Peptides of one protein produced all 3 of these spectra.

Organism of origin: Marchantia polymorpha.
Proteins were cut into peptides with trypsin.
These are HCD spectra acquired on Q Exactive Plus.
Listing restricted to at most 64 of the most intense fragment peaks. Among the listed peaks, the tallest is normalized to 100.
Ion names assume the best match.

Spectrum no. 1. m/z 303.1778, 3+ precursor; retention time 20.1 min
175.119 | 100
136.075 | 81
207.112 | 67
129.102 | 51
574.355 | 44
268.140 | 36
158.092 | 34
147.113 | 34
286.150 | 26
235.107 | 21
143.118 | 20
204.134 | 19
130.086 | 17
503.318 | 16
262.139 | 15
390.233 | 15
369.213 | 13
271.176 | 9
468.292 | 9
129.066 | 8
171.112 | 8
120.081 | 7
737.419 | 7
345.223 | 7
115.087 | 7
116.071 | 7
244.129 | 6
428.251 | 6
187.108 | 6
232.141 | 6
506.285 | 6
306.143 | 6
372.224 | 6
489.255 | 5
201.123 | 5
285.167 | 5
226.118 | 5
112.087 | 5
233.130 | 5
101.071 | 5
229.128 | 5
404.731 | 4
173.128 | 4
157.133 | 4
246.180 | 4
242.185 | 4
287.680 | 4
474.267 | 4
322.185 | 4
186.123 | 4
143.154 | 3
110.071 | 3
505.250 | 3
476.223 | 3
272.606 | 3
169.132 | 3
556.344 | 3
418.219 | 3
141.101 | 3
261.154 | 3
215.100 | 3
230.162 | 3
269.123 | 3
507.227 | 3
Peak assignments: y1 +K at 147.11 | y2 +D at 262.14 | y3 +K at 390.23 | y4 +I at 503.32 | y5 +A at 574.36 | y5++ at 287.68 | y6 +Y at 737.42 | y6++ at 369.21 | y7++ +A at 404.73 | b2 +VA at 171.11 | y1-H2O at 129.10 | y1-NH3 at 130.09 | y2-H2O at 244.13 | y3-H2O at 372.22 | y3-NH3++ at 187.11 | y5-H2O at 556.34 | a2 at 143.12 | internal AYA at 306.14 | internal AIKD at 428.25 | imm Y at 136.08
Rank 1: VAYAIKDK - probable, 90%

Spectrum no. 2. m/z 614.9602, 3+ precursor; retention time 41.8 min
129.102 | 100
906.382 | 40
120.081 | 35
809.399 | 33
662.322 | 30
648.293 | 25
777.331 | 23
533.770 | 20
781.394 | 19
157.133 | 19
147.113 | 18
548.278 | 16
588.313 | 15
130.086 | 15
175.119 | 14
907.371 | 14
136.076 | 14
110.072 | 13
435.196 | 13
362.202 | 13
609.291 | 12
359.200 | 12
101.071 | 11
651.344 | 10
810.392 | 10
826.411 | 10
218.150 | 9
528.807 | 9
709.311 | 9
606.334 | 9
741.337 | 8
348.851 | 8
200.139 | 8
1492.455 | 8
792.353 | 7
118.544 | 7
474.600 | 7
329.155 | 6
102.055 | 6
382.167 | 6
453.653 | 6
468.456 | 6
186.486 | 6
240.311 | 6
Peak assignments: y1 +K at 147.11 | y2 +A at 218.15 | y4 +GS at 362.20 | y7 +GND at 648.29 | y8 +E at 777.33 | y9 +E at 906.38 | b3 +RYD at 435.20 | b4 +L at 548.28 | b5 +N at 662.32 | b6 +F at 809.40 | b8++ +KE at 533.77 | b12++ at 741.34 | y1-H2O at 129.10 | y1-NH3 at 130.09 | y2-H2O at 200.14 | b6-NH3 at 792.35 | a6 at 781.39 | precursor-NH3+++ at 609.29 | imm E at 102.06 | imm F at 120.08 | imm Y at 136.08
Rank 1: RYDLNFKEEGNDGSAK - secure, 99%

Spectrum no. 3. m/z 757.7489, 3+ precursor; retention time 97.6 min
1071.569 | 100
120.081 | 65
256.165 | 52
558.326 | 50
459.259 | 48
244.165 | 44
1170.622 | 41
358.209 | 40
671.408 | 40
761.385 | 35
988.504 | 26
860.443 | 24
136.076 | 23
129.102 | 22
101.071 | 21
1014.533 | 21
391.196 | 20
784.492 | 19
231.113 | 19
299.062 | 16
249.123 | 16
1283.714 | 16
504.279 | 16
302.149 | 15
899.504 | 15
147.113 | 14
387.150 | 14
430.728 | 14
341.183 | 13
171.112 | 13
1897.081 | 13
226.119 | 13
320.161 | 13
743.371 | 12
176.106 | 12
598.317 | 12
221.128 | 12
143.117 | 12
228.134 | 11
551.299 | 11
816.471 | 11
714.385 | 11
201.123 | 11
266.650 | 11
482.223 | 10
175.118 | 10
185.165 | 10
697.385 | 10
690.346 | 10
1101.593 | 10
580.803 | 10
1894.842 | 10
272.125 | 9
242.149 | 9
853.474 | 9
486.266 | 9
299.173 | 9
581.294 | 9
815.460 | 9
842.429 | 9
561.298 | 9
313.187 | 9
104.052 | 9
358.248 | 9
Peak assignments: y1 +K at 147.11 | y2 +P at 244.17 | y3 +N at 358.21 | y4 +T at 459.26 | y5 +V at 558.33 | y6 +L at 671.41 | y7 +L at 784.49 | y8 +D at 899.50 | y9 +D at 1014.53 | y10 +G at 1071.57 | y11 +V at 1170.62 | y12 +I at 1283.71 | b2 +FT at 249.12 | b3 +A at 320.16 | b4 +A at 391.20 | b5 +L at 504.28 | b6 +G at 561.30 | b7 +E at 690.35 | b8 +A at 761.39 | b9 +V at 860.44 | b10 +Q at 988.50 | b11 +I at 1101.59 | y1-H2O at 129.10 | y3-NH3 at 341.18 | y13-H2O++ at 697.39 | b2-H2O at 231.11 | b3-H2O at 302.15 | b5-H2O at 486.27 | b8-H2O at 743.37 | b9-H2O at 842.43 | a2 at 221.13 | internal LG-CO at 143.12 | internal LG at 171.11 | internal VT at 201.12 | internal VQ at 228.13 | internal QI at 242.15 | internal AAL at 256.17 | internal VGD at 272.13 | internal AVQ at 299.17 | internal AALG at 313.19 | internal VGDD at 387.15 | imm Q at 101.07 | imm F at 120.08
Rank 1: FTAALGEAVQIVGDDLLVTNPK - secure, 99%

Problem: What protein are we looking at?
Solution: phosphopyruvate hydratase (AXG93_1783s1050, A0A176VF03).

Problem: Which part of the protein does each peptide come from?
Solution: RYDLNFKEEGNDGSAK (442-457), FTAALGEAVQIVGDDLLVTNPK (494-515), VAYAIKDK (517-524).

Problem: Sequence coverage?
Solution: Covered: 46 of 624 residues = 7%.